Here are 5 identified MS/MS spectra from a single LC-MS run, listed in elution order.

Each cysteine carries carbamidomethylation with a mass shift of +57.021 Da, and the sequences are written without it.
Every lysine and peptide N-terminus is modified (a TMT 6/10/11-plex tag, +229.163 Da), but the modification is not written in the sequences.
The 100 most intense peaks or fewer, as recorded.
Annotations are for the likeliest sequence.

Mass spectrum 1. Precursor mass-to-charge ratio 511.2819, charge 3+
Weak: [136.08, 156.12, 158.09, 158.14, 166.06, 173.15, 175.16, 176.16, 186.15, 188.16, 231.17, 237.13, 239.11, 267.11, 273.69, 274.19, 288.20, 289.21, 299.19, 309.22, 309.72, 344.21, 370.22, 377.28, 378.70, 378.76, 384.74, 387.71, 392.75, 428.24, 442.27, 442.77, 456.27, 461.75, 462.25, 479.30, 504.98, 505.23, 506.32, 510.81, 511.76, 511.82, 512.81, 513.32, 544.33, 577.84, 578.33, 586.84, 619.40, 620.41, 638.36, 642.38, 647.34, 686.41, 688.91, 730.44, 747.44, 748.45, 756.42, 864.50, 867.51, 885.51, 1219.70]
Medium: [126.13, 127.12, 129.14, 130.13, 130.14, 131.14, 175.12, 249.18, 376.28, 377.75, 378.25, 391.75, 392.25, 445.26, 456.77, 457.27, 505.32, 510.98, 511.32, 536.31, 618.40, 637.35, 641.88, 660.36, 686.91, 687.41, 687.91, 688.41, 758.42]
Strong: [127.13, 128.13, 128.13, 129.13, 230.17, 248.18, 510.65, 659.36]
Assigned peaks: 128.13: reporter ion, 230.17: cleaved tag, 127.13: reporter ion, 128.13: reporter ion, 129.13: reporter ion, 659.36: b(4), 129.14: reporter ion, 130.13: reporter ion, 126.13: reporter ion, 376.28: y(1), 130.14: reporter ion, 127.12: reporter ion, 131.14: reporter ion, 637.35: y(3), 536.31: y(2), 660.36: b(4) M+1, 445.26: b(2), 758.42: b(5), 378.70: y(4)-H2O²⁺, 377.28: y(1) M+1, 231.17: cleaved tag M+1, 344.21: b(1), 638.36: y(3) M+1, 387.71: y(4)²⁺, 544.33: b(3), 428.24: b(2)-NH3
First choice: NTVDVHTCK - confident, 99%
Mods: only the fixed ones | Precursor error: +0.6 ppm | Residues whose order the peaks leave open: none

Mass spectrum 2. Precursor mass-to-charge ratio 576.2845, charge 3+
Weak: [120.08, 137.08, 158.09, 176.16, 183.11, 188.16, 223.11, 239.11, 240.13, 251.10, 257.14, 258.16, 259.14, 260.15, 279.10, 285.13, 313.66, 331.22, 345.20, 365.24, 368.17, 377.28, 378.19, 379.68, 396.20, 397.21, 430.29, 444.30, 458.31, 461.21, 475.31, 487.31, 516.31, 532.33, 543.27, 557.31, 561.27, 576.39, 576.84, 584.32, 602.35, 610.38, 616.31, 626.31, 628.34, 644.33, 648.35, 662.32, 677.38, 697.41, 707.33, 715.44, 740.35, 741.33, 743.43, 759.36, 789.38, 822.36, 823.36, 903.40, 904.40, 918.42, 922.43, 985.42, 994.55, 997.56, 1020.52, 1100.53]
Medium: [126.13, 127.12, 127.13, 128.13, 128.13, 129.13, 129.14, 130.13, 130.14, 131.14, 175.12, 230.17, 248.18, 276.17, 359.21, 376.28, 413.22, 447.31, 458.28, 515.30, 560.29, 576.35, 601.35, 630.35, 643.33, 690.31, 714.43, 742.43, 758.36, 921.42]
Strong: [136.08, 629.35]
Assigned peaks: 629.35: b(4), 136.08: immonium Y, 758.36: y(6)-CH4SO, 515.30: b(3), 230.17: cleaved tag, 643.33: y(5)-CH4SO, 359.21: b(1), 130.14: reporter ion, 742.43: b(5), 601.35: a(4), 458.28: b(2), 630.35: b(4) M+1, 128.13: reporter ion, 560.29: y(4), 127.13: reporter ion, 126.13: reporter ion, 921.42: y(7)-CH4SO, 276.17: y(2), 714.43: a(5), 413.22: y(3), 175.12: y(1), 127.12: reporter ion, 131.14: reporter ion, 129.13: reporter ion, 128.13: reporter ion, 130.13: reporter ion, 129.14: reporter ion, 120.08: immonium F, 759.36: y(6)-CH4SO M+1, 331.22: a(1), 430.29: a(2), 822.36: y(6), 922.43: y(7)-CH4SO M+1, 644.33: y(5)-CH4SO M+1, 516.31: b(3) M+1, 743.43: b(5) M+1, 1020.52: b(7), 707.33: y(5), 396.20: y(3)-NH3, 285.13: internal FH, 823.36: y(6) M+1, 259.14: y(2)-NH3, 137.08: immonium Y M+1, 602.35: a(4) M+1, 158.09: y(1)-NH3, 715.44: a(5) M+1, 985.42: y(7), 543.27: y(4)-NH3, 239.11: internal HT, 258.16: y(2)-H2O, 251.10: internal YD-CO, 257.14: internal FH-CO, 279.10: internal YD, 487.31: a(3)
First choice: EVGNLYDM(ox)FHTR - confident, 99%
Mods: oxidation on M8 | Precursor error: -1.8 ppm | Residues whose order the peaks leave open: none

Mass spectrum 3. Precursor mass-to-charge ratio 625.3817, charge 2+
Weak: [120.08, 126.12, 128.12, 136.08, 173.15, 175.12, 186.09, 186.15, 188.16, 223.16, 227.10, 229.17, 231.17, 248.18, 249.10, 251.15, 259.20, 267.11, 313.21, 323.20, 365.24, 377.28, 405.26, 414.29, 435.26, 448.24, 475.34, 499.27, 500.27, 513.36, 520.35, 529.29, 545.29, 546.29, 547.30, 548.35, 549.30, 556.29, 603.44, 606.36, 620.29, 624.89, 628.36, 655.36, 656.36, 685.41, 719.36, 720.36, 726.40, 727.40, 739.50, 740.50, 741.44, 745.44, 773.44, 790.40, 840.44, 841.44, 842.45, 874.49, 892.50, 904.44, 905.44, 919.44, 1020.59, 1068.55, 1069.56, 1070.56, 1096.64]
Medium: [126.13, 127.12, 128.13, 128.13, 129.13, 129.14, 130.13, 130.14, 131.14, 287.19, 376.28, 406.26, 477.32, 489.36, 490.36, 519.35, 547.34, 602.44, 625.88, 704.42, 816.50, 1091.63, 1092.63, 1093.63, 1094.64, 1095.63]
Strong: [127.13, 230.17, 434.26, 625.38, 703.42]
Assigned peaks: 625.38: precursor²⁺, 703.42: y(4), 127.13: reporter ion, 230.17: cleaved tag, 434.26: b(2), 547.34: b(3), 128.13: reporter ion, 129.13: reporter ion, 126.13: reporter ion, 129.14: reporter ion, 376.28: y(1), 128.13: reporter ion, 131.14: reporter ion, 130.14: reporter ion, 625.88: precursor²⁺ M+1, 130.13: reporter ion, 406.26: a(2), 477.32: y(2), 519.35: a(3), 287.19: b(1), 127.12: reporter ion, 704.42: y(4) M+1, 816.50: y(5), 773.44: b(5), 435.26: b(2) M+1, 231.17: cleaved tag M+1, 745.44: a(5), 120.08: immonium F, 259.20: a(1), 874.49: b(6), 227.10: internal PE, 606.36: y(3), 377.28: y(1) M+1, 685.41: y(4)-H2O, 520.35: a(3) M+1, 548.35: b(3) M+1, 126.12: reporter ion, 128.12: reporter ion
First choice: GFLPETK - confident, 99%
Mods: only the fixed ones | Precursor error: +0.4 ppm | Residues whose order the peaks leave open: none

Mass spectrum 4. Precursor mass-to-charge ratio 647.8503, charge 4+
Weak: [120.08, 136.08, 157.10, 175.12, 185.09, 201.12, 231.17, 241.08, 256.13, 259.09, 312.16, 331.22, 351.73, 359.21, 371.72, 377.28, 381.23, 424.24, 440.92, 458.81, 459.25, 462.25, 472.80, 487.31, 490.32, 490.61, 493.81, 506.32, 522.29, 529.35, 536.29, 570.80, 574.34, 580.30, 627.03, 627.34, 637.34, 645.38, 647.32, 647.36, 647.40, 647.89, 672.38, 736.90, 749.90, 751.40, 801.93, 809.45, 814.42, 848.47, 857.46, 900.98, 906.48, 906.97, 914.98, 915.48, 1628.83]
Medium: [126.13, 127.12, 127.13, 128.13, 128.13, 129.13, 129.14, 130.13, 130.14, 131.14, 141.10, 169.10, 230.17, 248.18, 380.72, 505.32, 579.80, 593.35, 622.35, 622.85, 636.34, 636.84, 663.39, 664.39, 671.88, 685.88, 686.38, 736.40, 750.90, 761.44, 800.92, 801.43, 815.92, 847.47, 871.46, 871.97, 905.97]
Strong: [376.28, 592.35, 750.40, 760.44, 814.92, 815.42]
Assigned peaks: 814.92: b(12)²⁺, 750.40: b(11)²⁺, 592.35: y(3), 815.42: b(12)²⁺ M+1, 760.44: y(5), 376.28: y(1), 750.90: b(11)²⁺ M+1, 636.34: b(9)²⁺, 663.39: y(4), 230.17: cleaved tag, 685.88: b(10)²⁺, 127.13: reporter ion, 380.72: y(5)²⁺, 505.32: y(2), 128.13: reporter ion, 636.84: b(9)²⁺ M+1, 131.14: reporter ion, 579.80: b(8)²⁺, 130.14: reporter ion, 686.38: b(10)²⁺ M+1, 126.13: reporter ion, 129.14: reporter ion, 130.13: reporter ion, 169.10: internal PA, 871.46: b(13)²⁺, 128.13: reporter ion, 141.10: internal PA-CO, 815.92: b(12)²⁺ M+2, 129.13: reporter ion, 127.12: reporter ion, 905.97: b(14)-H2O²⁺, 593.35: y(3) M+1, 761.44: y(5) M+1, 847.47: y(6), 664.39: y(4) M+1, 871.97: b(13)²⁺ M+1, 371.72: y(5)-H2O²⁺, 359.21: b(1), 751.40: b(11)²⁺ M+2, 536.29: b(7)²⁺, 906.48: b(14)-H2O²⁺ M+1, 377.28: y(1) M+1, 259.09: internal EE, 201.12: internal SL, 185.09: internal SP, 914.98: b(14)²⁺, 256.13: internal SPA, 915.48: b(14)²⁺ M+1, 241.08: internal EE-H2O, 1628.83: b(12), 424.24: y(6)²⁺, 906.97: b(14)-H2O²⁺ M+2, 645.38: y(4)-H2O, 627.34: b(9)-H2O²⁺, 506.32: y(2) M+1, 580.30: b(8)²⁺ M+1, 231.17: cleaved tag M+1, 487.31: y(2)-H2O, 848.47: y(6) M+1, 637.34: b(9)²⁺ M+2, 570.80: b(8)-H2O²⁺, 381.23: y(5)²⁺ M+1, 331.22: a(1), 574.34: y(3)-H2O, 157.10: internal SP-CO
First choice: EINAREESLVEELSPASEK - confident, 99%
Mods: only the fixed ones | Precursor error: -1.0 ppm | Residues whose order the peaks leave open: I2-E7

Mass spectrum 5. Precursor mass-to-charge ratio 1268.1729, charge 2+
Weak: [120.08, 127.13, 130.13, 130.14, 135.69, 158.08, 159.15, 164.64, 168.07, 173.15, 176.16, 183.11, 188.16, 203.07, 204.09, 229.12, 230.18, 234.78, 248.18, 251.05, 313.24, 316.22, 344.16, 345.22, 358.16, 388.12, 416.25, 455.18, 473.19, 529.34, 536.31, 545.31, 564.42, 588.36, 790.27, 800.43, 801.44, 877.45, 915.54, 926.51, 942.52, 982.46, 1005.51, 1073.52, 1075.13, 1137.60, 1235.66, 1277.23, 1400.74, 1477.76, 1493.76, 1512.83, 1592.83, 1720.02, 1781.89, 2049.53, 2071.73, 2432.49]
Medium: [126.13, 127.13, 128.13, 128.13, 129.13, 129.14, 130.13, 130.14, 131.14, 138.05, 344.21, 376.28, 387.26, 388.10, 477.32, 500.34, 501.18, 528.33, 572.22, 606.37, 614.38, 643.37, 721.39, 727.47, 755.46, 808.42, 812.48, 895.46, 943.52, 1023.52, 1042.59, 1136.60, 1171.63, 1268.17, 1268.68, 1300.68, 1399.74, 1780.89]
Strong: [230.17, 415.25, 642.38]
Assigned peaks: 642.38: b(4), 230.17: cleaved tag, 415.25: b(2), 755.46: b(5), 127.13: reporter ion, 528.33: b(3), 376.28: y(1), 129.14: reporter ion, 344.21: b(1), 128.13: reporter ion, 130.13: reporter ion, 131.14: reporter ion, 477.32: y(2), 606.37: y(3), 812.48: b(6), 387.26: a(2), 1268.17: precursor²⁺, 126.13: reporter ion, 943.52: b(7), 129.13: reporter ion, 130.14: reporter ion, 128.13: reporter ion, 895.46: y(6), 1780.89: y(14), 1136.60: y(8), 1300.68: b(10), 808.42: y(5), 1042.59: b(8), 500.34: a(3), 1171.63: b(9), 1023.52: y(7), 1399.74: b(11), 614.38: a(4), 721.39: y(4), 643.37: b(4) M+1, 1268.68: precursor²⁺ M+1, 727.47: a(5), 127.13: reporter ion, 316.22: a(1), 1592.83: y(12), 1493.76: y(11), 1235.66: y(9), 588.36: y(3)-H2O, 1005.51: y(7)-H2O, 1137.60: y(8) M+1, 1781.89: y(14) M+1, 1400.74: b(11) M+1, 1512.83: b(12), 358.16: internal VEE, 877.45: y(6)-H2O, 529.34: b(3) M+1, 926.51: b(7)-NH3, 345.22: b(1) M+1, 416.25: b(2) M+1, 203.07: internal SD, 229.12: internal VE, 130.13: reporter ion, 130.14: reporter ion
First choice: NALNIGMVEEVLQSSDETK - confident, 99%
Mods: only the fixed ones | Precursor error: +0.3 ppm | Residues whose order the peaks leave open: none

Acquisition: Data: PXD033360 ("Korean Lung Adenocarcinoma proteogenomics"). Source organism: Homo sapiens. Sample conditions: material: lung tissue; clinical group: never-smoker lung adenocarcinoma without EGFR or ALK alteration; extract: tryptic peptides, high-pH reversed-phase fraction, global proteome; fraction: 12. Protease for the digest: trypsin. The spectra come from Q Exactive, and fragmentation was by HCD.